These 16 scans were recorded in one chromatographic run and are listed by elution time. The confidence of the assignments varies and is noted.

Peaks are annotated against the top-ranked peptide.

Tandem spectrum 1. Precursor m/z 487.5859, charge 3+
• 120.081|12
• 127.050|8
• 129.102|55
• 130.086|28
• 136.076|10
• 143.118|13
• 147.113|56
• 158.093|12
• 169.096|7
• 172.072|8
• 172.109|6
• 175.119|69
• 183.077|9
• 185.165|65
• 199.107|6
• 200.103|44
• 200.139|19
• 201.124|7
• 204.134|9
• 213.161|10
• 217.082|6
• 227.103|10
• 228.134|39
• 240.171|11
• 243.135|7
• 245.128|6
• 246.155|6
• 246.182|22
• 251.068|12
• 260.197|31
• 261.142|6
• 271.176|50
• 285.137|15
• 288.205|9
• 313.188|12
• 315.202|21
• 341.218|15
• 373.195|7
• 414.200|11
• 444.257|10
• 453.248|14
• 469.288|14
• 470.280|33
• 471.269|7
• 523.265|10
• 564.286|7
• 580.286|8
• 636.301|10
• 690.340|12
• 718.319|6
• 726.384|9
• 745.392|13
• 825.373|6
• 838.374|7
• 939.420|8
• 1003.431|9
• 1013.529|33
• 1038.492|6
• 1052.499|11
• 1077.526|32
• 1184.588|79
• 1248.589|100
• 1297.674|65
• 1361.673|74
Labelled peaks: y1 +K 147.113, y2 +V 246.182, y5 +EM[+15.9949]N 636.301, y9 1077.526, y11 +GN 1248.589, y12 +L 1361.673, b2 +VL 213.161, y1-H2O 129.102, y1-NH3 130.086, y9-CH4SO 1013.529, y11-CH4SO 1184.588, y12-CH4SO 1297.674, a2 185.165
Candidate sequences: {"VLGNPK[+14.0157]SDEM[+15.9949]NVK": "85%"}
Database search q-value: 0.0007
Neutral mass: 1459.736 Da
Stretches of unproven order: G3-N4, P5-D8, E9-N11

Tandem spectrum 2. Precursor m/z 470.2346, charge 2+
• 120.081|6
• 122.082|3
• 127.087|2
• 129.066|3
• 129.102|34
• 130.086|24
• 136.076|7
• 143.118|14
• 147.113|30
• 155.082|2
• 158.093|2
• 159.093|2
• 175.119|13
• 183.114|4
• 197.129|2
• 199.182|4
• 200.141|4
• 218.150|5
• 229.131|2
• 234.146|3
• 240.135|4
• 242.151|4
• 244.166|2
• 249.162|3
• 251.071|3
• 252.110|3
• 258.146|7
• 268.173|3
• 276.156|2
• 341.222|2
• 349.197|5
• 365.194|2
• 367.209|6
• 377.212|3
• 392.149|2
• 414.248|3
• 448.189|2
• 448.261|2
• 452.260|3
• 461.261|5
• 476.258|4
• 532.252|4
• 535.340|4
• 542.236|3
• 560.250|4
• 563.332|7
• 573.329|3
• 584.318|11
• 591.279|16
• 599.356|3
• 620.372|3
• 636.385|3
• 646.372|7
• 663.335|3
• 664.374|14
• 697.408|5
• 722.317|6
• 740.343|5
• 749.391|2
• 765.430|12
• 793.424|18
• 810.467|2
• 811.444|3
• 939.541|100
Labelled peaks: y1 +K 147.113, y2 +A 218.150, y3 +M 349.197, y6 +FED 740.343, b2 +GK[+14.0157] 200.141, b4 +FE 476.258, b5 +D 591.279, b6 +M 722.317, y1-H2O 129.102, y1-NH3 130.086, b2-NH3 183.114, a4 448.261, int. FED 392.149, Imm-F 120.081
Candidate sequences: {"GK[+14.0157]FEDMAK": "90%"}
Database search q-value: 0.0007
Neutral mass: 938.455 Da
Stretches of unproven order: G1-K2, F3-E4

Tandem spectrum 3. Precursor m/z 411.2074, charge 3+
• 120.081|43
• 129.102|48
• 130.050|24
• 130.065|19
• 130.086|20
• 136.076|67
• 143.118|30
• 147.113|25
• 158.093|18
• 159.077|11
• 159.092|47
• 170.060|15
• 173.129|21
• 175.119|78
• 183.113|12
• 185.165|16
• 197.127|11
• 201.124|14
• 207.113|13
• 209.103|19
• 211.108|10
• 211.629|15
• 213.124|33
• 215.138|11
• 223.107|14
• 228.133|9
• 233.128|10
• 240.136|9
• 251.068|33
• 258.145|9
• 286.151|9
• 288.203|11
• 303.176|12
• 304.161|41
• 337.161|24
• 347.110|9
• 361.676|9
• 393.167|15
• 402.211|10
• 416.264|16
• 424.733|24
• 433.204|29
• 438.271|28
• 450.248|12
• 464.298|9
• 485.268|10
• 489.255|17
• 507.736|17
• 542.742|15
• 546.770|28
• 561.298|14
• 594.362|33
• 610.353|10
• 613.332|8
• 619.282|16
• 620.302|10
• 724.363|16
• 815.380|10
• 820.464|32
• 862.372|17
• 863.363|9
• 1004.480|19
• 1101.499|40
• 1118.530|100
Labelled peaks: y1 +R 175.119, y2 +E 304.161, y3 +E 433.204, y4 +W 619.282, y6 +DQ 862.372, y7 +K[+14.0157] 1004.480, y8 +N 1118.530, b2 +LN 228.133, b4 +K[+14.0157]D 485.268, b5 +Q 613.332, y1-NH3 158.093, y2-H2O 286.151, y8-NH3 1101.499, b2-NH3 211.108, Imm-W 159.092
Candidate sequences: {"LNK[+14.0157]DQWEER": "90%"}
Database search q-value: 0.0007
Neutral mass: 1230.600 Da
Stretches of unproven order: none

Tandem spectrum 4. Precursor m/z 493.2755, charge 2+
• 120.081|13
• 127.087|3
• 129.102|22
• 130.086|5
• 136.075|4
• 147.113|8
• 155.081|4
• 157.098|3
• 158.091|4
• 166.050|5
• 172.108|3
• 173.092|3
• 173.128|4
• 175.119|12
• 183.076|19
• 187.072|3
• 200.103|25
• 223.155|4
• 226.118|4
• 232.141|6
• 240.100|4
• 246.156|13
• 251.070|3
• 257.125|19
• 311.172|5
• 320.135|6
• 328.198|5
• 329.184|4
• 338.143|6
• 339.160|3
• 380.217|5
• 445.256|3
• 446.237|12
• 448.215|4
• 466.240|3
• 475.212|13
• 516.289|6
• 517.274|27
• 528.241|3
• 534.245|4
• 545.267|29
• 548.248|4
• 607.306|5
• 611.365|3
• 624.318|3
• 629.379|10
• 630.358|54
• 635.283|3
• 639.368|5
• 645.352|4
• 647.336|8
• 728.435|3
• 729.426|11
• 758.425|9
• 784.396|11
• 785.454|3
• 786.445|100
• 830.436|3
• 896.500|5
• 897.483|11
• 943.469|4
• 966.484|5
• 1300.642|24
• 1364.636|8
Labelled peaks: y1 +R 175.119, y2 +A 246.156, y4 +AQ[+0.9840] 446.237, y5 +A 517.274, y6 +L 630.358, y7 +V 729.426, y8 +G 786.445, b2 +AQ 200.103, b3 +G 257.125, y1-NH3 158.091, y9-NH3 897.483, b2-NH3 183.076, b3-NH3 240.100, a2 172.108, int. GV-CO 129.102, int. GV 157.098
Candidate sequences: {"AQGVLAAQ[+0.9840]AR": "98%"}
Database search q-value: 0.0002
Neutral mass: 984.536 Da
Stretches of unproven order: A1-Q2, A7-Q8

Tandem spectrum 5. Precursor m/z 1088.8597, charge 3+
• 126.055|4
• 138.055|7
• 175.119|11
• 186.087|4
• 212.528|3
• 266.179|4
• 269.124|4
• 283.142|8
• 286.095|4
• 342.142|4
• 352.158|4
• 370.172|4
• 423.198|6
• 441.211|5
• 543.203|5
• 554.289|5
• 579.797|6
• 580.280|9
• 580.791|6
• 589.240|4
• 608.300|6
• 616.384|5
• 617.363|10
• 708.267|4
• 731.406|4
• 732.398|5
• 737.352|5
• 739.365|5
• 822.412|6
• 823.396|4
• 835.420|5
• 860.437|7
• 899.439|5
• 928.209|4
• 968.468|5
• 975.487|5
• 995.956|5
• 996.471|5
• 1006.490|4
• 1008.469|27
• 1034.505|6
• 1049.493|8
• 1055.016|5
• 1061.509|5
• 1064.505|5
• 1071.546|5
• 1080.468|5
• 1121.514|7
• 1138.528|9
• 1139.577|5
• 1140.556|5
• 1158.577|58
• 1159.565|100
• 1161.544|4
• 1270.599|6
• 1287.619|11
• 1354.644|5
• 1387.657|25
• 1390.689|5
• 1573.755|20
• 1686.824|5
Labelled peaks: y1 +R 175.119, y5 617.363, y6 +D 732.398, y7 +Q 860.437, y8 +D 975.487, y10 +PS 1159.565, y10++ 580.280, y11 +Q 1287.619, y14 +GQT 1573.755, y15 +L 1686.824, b7 737.352, b12 1138.528, y11-NH3 1270.599, y15-NH3++ 835.420, y19-H2O++ 1006.490, y20-H2O++ 1055.016, y22-NH3++ 1140.556, y27-H2O++ 1387.657, b11-H2O 1049.493, b12-NH3 1121.514, int. AN 186.087, int. PAN 283.142, int. PANS 370.172, int. PANSA 441.211, int. PSDQD 543.203
Candidate sequences: {"ISNSATYSGSVAPANSALGQTQPSDQDTLVQ[+0.9840]R": "55%", "ISNSATYSGSVAPANSALGQTQPSDQ[+0.9840]DTLVQR": "30%"}
Too few site-determining ions to place the modification firmly.
Neutral mass: 3263.557 Da

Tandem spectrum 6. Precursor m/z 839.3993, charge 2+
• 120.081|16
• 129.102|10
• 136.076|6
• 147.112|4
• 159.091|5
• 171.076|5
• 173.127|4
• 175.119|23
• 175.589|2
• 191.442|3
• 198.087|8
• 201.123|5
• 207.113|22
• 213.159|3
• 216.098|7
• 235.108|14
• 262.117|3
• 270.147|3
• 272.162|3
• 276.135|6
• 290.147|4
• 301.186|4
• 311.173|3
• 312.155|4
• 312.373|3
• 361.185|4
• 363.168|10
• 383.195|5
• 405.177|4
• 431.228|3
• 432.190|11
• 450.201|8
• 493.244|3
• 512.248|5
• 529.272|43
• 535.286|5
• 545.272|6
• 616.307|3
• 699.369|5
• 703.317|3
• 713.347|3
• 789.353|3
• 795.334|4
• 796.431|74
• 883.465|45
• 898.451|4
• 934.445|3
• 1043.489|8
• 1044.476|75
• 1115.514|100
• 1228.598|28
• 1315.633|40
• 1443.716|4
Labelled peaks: nothing assigned
Candidate sequences: no confident match
Neutral mass: 1676.784 Da

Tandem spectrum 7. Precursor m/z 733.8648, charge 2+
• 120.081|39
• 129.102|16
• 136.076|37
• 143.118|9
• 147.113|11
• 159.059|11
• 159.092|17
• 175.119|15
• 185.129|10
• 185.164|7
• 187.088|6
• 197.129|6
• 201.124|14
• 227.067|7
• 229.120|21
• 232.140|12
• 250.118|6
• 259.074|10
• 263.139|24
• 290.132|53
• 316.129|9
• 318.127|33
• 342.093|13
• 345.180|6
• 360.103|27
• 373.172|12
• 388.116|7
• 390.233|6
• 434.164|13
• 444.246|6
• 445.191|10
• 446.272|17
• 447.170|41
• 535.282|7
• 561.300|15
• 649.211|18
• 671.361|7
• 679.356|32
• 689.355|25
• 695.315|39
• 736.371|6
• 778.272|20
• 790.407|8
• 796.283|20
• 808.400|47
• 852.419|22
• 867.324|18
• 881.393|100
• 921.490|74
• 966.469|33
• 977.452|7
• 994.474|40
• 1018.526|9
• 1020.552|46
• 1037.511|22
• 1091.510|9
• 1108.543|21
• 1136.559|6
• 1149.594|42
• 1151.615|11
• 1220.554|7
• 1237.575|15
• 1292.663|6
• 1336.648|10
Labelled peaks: y3 +QTK[+14.0157] 390.233, y6 +STT 679.356, y7 +E 808.400, y8 +L 921.490, y9 +V 1020.552, y10 +E 1149.594, b2 +MW 318.127, b3 +E 447.170, y1-H2O 143.118, a2 290.132, Imm-W 159.092
Candidate sequences: {"MWEVLESTTQTK[+14.0157]": "20%", "MWEVLE[+14.0157]STTQTK": "5%"}
Too few site-determining ions to place the modification firmly.
Neutral mass: 1465.715 Da

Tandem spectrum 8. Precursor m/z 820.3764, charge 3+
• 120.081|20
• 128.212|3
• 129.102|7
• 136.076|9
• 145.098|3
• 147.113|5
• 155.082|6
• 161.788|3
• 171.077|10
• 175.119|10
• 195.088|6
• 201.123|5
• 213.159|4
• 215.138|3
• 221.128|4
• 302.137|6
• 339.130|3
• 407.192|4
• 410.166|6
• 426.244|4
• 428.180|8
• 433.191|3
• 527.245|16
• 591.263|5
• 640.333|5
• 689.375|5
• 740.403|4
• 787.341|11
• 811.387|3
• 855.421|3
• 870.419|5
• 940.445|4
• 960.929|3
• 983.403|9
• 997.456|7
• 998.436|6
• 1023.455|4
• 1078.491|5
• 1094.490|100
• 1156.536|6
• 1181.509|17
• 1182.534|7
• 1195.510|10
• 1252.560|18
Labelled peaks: y1 +R 175.119, y8 997.456, y10 +SP 1181.509, y10++ 591.263, y11 +A 1252.560, y15++ 811.387, y23++ 1156.536, b4 407.192, b11 1023.455, b12 +A 1094.490, a2 221.128, int. PG 155.082, Imm-F 120.081
Candidate sequences: {"FTSAGSEGTGQALASPGSC[+57.0215]LEEFR": "90%"}
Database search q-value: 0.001
Neutral mass: 2458.107 Da
Stretches of unproven order: T2-A4, G5-T9, G10-Q11, S15-P16, G17-F23

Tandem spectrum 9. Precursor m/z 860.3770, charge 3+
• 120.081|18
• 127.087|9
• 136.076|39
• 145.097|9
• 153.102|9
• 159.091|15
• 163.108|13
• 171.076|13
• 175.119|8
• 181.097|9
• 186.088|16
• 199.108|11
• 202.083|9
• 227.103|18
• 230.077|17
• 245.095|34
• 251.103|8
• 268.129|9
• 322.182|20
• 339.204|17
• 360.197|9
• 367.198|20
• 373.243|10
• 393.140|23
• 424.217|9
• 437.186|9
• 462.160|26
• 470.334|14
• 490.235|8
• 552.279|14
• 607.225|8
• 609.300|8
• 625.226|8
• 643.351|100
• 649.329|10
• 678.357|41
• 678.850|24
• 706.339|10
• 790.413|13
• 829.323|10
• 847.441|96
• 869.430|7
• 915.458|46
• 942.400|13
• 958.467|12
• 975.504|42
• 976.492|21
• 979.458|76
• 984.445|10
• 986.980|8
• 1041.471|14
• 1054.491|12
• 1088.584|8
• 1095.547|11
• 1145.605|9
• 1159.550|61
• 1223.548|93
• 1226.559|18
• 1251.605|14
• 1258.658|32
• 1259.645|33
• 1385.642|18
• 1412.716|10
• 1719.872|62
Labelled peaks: y3 +P[+15.9949]LK 373.243, y8 979.458, y8++ 490.235, y10 +PM[+15.9949] 1223.548, b2 +ND 230.077, b3 +Y 393.140, b6 +SYW 829.323, b7 +L 942.400, y8-CH4SO 915.458, y10-CH4SO 1159.550, y12-CH4SO 1385.642, y17-H2O++ 1041.471, b4-H2O 462.160, b5-H2O 625.226, a2 202.083, int. PM[+15.9949]SM[+15.9949]Q 607.225, Imm-Y 136.076, Imm-W 159.091
Candidate sequences: {"NDYSYWLSTPEPM[+15.9949]PM[+15.9949]SM[+15.9949]QP[+15.9949]LK": "15%", "NDYSYWLSTPEP[+15.9949]MPM[+15.9949]SM[+15.9949]QP[+15.9949]LK": "10%", "NDYSYWLSTPEPM[+15.9949]P[+15.9949]MSM[+15.9949]QP[+15.9949]LK": "5%"}
Too few site-determining ions to place the modification firmly.
Neutral mass: 2578.109 Da

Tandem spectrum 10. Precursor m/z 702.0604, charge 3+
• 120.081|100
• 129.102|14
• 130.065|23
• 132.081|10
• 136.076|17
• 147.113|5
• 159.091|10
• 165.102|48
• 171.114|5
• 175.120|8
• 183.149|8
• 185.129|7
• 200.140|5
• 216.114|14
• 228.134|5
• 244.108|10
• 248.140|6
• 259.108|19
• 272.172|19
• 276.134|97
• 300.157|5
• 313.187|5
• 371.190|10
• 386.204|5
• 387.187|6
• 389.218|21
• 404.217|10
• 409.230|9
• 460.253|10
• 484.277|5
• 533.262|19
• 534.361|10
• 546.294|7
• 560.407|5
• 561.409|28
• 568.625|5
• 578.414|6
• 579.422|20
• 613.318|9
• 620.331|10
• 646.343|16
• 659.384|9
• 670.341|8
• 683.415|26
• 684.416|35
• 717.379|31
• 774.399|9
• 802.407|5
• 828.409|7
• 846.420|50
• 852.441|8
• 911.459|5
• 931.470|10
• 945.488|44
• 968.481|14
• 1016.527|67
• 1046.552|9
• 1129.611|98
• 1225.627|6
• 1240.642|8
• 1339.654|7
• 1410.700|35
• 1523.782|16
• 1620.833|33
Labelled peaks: y1 +K 147.113, y3 +QE 404.217, y4 +E 533.262, y5 +L 646.343, y6 +A 717.379, y7 +E 846.420, y8 +V 945.488, y9 +A 1016.527, y10 +L 1129.611, y1-H2O 129.102, y3-H2O 386.204, y3-NH3 387.187, y7-H2O 828.409, y11-NH3 1240.642, y11-H2O++ 620.331, int. AVE 300.157, int. QLA 313.187, int. FQL 389.218, int. FQLA 460.253, Imm-F 120.081
Candidate sequences: {"LRATEKFQLAVEALEQEK picked at isotope +1": "90%"}
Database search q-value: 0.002
Neutral mass: 2103.159 Da (M+1 peak)
Stretches of unproven order: L1-Q8, Q16-E17

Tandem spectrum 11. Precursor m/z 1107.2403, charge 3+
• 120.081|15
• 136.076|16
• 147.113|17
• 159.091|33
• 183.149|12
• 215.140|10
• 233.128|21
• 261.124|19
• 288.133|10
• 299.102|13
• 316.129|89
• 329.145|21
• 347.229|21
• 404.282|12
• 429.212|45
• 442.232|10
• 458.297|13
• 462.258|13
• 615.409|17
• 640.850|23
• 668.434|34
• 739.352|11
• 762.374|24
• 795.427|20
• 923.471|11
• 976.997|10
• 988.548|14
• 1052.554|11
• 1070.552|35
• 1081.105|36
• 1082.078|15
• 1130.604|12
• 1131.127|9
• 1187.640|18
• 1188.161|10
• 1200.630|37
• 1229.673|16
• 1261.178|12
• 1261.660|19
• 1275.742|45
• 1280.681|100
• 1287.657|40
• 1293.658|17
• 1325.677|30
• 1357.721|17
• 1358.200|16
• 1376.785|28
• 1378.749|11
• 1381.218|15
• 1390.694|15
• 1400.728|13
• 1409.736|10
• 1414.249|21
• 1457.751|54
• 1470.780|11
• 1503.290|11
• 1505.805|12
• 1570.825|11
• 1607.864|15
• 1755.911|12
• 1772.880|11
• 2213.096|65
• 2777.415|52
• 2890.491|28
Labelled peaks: y1 +K 147.113, y3 +SL 347.229, y4 +D 462.258, y7 +GYI 795.427, y8 +Q 923.471, y9 +F 1070.552, y11 +PI 1280.681, y11++ 640.850, y12 +E 1409.736, y19++ 1081.105, y20++ +V 1130.604, y21++ +N 1187.640, y22++ +M[+15.9949] 1261.178, y23++ +Q[+0.9840] 1325.677, b2 +WE 316.129, b3 +L 429.212, y9-H2O 1052.554, y13-NH3 1505.805, y24-NH3++ 1381.218, a2 288.133, Imm-F 120.081, Imm-Y 136.076, Imm-W 159.091
Candidate sequences: {"WELLQQ[+0.9840]M[+15.9949]NVGTRPINLEPIFQGYIDSLK": "25%", "WELLQQM[+15.9949]N[+0.9840]VGTRPINLEPIFQGYIDSLK": "10%"}
Too few site-determining ions to place the modification firmly.
Neutral mass: 3318.699 Da

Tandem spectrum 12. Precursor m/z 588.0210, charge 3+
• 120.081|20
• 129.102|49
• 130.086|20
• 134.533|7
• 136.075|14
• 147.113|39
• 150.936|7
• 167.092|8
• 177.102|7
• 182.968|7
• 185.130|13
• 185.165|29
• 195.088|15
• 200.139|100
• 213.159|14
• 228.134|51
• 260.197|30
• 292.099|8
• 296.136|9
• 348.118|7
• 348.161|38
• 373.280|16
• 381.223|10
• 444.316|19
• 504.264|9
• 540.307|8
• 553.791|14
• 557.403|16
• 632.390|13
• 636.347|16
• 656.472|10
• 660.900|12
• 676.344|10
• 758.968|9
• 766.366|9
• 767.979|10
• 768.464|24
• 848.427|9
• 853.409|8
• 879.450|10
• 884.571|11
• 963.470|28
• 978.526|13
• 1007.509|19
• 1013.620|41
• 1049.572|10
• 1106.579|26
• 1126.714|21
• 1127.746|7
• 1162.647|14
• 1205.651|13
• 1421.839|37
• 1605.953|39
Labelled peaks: y1 +K 147.113, y2 +L 260.197, y3 +L 373.280, y4 +A 444.316, y5 +L 557.403, y6 +V 656.472, y8 +EV 884.571, y9 +E 1013.620, y10 +L 1126.714, y11++ +H 632.390, y12++ +G 660.900, y13 +T 1421.839, y15 +AL 1605.953, b2 +K[+27.9949]A 228.134, b6 636.347, b9 +LEE 1007.509, b9++ 504.264, b10 +V 1106.579, b10++ 553.791, b11 +V 1205.651, y1-NH3 130.086, y14-H2O++ 758.968, a1 129.102, a2 200.139, int. GH-CO 167.092, int. AL 185.130, int. VL-CO 185.165, int. GH 195.088, int. VL 213.159, int. TGH 296.136
Candidate sequences: {"K[+27.9949]ALTGHLEEVVLALLK": "90%"}
Neutral mass: 1761.041 Da
Stretches of unproven order: none

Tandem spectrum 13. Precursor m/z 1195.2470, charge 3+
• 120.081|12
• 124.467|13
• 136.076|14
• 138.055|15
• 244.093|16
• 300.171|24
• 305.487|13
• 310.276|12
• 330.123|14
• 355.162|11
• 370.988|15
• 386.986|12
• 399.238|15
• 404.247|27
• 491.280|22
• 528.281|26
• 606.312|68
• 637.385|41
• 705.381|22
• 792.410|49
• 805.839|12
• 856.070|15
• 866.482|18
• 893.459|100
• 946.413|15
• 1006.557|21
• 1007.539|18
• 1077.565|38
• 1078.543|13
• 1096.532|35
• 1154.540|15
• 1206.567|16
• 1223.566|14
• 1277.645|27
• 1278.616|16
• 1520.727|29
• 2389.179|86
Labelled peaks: y4 404.247, y5 +S 491.280, y6 +N[+0.9840] 606.312, y7 +V 705.381, y8 +S 792.410, y9 +T 893.459, y10 +I 1006.557, y11 +A 1077.565, y13 +AE 1277.645, y15 +NE 1520.727, b2 +WL 300.171, b3 +V 399.238, b4 +E 528.281, b7 +PQI 866.482, b9 +DD 1096.532, int. NE 244.093, int. EPQ 355.162
Candidate sequences: {"WLVEPQIDDPNSNLEEAINEAEAITSVN[+0.9840]SLGSK": "90%"}
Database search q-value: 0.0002
Neutral mass: 3582.719 Da
Stretches of unproven order: W1-L2, P5-I7, P10-I18, N19-E20, A21-E22, L30-K33

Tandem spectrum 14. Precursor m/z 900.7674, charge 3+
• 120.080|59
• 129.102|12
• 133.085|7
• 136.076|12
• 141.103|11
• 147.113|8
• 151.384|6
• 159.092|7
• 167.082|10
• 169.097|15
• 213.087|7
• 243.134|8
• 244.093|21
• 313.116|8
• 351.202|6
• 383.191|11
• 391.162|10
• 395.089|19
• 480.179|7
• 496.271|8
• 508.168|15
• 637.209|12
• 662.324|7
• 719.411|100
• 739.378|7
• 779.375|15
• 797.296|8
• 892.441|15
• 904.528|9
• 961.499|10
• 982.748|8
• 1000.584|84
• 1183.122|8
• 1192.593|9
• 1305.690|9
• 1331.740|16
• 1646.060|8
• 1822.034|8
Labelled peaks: y1 +K 147.113, y3 +GF 351.202, y7 719.411, y10 +PAI 1000.584, y13 +PSF 1331.740, b2 +NE 244.093, b3 +C[+47.9847] 395.089, b4 +L 508.168, b5 +E 637.209, y1-H2O 129.102, a4 480.179, int. PA-CO 141.103, int. PA 169.097, int. DP 213.087, int. LE 243.134, int. FQD 391.162, Imm-F 120.080
Candidate sequences: {"NEC[+47.9847]LEAGTLFQDPSFPAIPSALGFK": "40%"}
Neutral mass: 2699.280 Da

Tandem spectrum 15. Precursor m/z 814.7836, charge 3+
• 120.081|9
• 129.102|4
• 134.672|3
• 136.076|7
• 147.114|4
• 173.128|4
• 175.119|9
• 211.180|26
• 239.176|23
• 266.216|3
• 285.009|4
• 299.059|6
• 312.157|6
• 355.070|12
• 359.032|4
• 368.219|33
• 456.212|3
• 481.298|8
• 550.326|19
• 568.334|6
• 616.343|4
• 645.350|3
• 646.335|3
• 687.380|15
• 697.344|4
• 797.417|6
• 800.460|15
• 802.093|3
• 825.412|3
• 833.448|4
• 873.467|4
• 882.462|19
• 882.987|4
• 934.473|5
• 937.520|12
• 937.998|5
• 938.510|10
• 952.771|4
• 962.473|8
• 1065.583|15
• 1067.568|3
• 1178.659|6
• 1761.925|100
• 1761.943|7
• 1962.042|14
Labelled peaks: y1 +R 175.119, y6 616.343, y7 +A 687.380, y8 +L 800.460, y9 +H 937.520, y10 +Q 1065.583, y11 +I 1178.659, y15++ 797.417, y17 +PA 1761.925, y18++ +I 937.998, y19 +S 1962.042, b2 +[+26.0157]-VL 239.176, b3 +E 368.219, b4 +L 481.298, b5 +S 568.334, y12-NH3++ 645.350, b5-H2O 550.326, a2 211.180, int. PASAE 456.212
Candidate sequences: {"[+26.0157]-VLELSIPASAEQIQHLAGAIAER": "85%"}
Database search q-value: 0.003
Neutral mass: 2441.329 Da
Stretches of unproven order: V1-L2, P7-A8, S9-Q12, G18-E22

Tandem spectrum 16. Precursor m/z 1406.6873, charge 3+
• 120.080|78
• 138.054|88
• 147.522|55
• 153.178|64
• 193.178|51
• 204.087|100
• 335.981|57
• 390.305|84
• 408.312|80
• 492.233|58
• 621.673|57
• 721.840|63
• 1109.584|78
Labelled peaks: y19++ 1109.584, b13++ 721.840, Imm-F 120.080
Candidate sequences: {"TFASSGLIYYMAHQN[+0.9840]QADYAVLQLHGGRLHFM[+15.9949]FDLGK picked at isotope +1": "35%", "TFASSGLIYYMAHQNQ[+0.9840]ADYAVLQLHGGRLHFM[+15.9949]FDLGK picked at isotope +1": "10%", "TFASSGLIYYMAHQ[+0.9840]NQADYAVLQLHGGRLHFM[+15.9949]FDLGK picked at isotope +1": "10%"}
Neutral mass: 4217.040 Da (M+1 peak)

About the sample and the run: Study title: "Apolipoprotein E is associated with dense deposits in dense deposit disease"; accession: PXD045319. The sample derives from Homo sapiens. FFPE kidney sections; glomeruli laser-microdissected, heat-extracted in Tris/zwittergent, reduced (TCEP), alkylated, trypsin/LysC digested; nanoLC C18 80-min gradient, DDA on Orbitrap Exploris 480 or Q Exactive HF. Proteins were proteolysed with trypsin.